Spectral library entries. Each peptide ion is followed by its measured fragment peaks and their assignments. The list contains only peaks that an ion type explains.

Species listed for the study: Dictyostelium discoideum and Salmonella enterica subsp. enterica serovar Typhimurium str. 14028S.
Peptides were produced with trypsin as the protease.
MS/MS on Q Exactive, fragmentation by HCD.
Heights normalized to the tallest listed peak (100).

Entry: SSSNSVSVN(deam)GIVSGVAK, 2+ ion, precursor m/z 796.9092
1217.665;14 <y13>
1130.637;22 <y12>
1031.569;100 <y11>
944.536;28 <y10>
926.519;2 <y10-H2O>
845.469;79 <y9>
730.443;31 <y8>
673.417;3 <y7>
631.262;6 <b7-H2O>
562.245;5 <b6>
560.338;13 <y6>
545.221;2 <b6-NH3>
544.231;11 <b6-H2O>
463.177;17 <b5>
461.270;29 <y5>
446.154;3 <b5-NH3>
445.166;14 <b5-H2O>
385.206;3 <internal VN(deam)GI>
376.145;7 <b4>
374.237;13 <y4>
358.134;11 <b4-H2O>
317.216;3 <y3>
315.165;8 <internal SGVA>
301.152;3 <internal NSV>
289.113;10 <internal SSN>
283.138;2 <internal NSV-H2O>
271.102;11 <internal SSN-H2O>
244.092;8 <b3-H2O>
228.133;6 <internal GVA>
218.149;15 <y2>
202.082;20 <internal SN>
201.123;6 <y2-NH3>
200.139;8 <y2-H2O>
187.108;6 <internal SV>
184.071;2 <internal SN-H2O>
175.071;13 <b2>
157.060;2 <b2-H2O>
147.113;11 <y1>
147.076;2 <a2>
130.086;8 <y1-NH3>
129.102;14 <y1-H2O>
Conf.: 0.99

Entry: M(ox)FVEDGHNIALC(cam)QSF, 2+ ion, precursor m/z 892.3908
1403.599;6 <b12>
1243.572;70 <b11>
1130.488;81 <b10>
1059.439;47 <b9>
1031.451;11 <a9>
946.356;31 <b8>
882.368;12 <b8-CH4SO>
654.289;7 <y5>
565.749;60 <b10^2+>
541.202;36 <y4>
530.228;26 <b9^2+>
524.175;11 <y4-NH3>
523.200;8 <y4-H2O>
473.684;11 <b8^2+>
402.177;8 <internal LC(cam)Q>
394.177;53 <b3>
381.173;24 <y3>
376.125;38 <internal C(cam)QS>
364.150;8 <y3-NH3>
363.163;41 <y3-H2O>
358.116;8 <internal C(cam)QS-H2O>
345.156;20 <internal ALC(cam)>
330.179;10 <b3-CH4SO>
295.110;61 <b2>
289.095;100 <internal C(cam)Q>
274.121;12 <internal LC(cam)>
267.115;62 <a2>
253.117;40 <y2>
247.143;6 <internal FV>
228.133;10 <internal NI>
216.097;25 <internal QS>
200.138;9 <internal NI-CO>
198.086;27 <internal QS-H2O>
185.128;6 <internal IA>
166.086;53 <y1>
133.042;61 <Imm-C(cam)>
120.080;62 <Imm-F>
110.071;10 <Imm-H>
101.071;24 <Imm-Q>
Conf.: 0.99

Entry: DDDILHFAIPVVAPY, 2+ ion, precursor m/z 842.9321
1406.705;2 <b13>
1335.684;2 <b12>
1236.613;10 <b11>
1040.501;39 <b9>
927.421;36 <b8>
856.374;15 <b7>
709.315;12 <b6>
569.277;2 <b10^2+>
469.251;3 <internal LHFA>
367.233;6 <internal PVVA>
350.170;13 <y3>
296.196;8 <internal PVV>
279.133;100 <y2>
197.127;7 <internal PV>
182.080;2 <y1>
169.133;3 <internal PV-CO>
169.096;5 <internal AP>
141.102;3 <internal AP-CO>
120.081;2 <Imm-F>
110.071;3 <Imm-H>
Conf.: 0.99

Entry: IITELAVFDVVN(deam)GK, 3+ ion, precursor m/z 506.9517
779.387;13 <y7>
632.318;17 <y6>
457.264;14 <b4>
418.229;16 <y4>
415.215;19 <internal TELA>
344.179;13 <internal ITE>
319.160;45 <y3>
263.101;20 <internal FD>
231.097;12 <internal TE>
227.176;8 <b2>
204.134;38 <y2>
199.180;17 <a2>
129.102;10 <y1-H2O>
120.081;100 <Imm-F>
Conf.: 0.99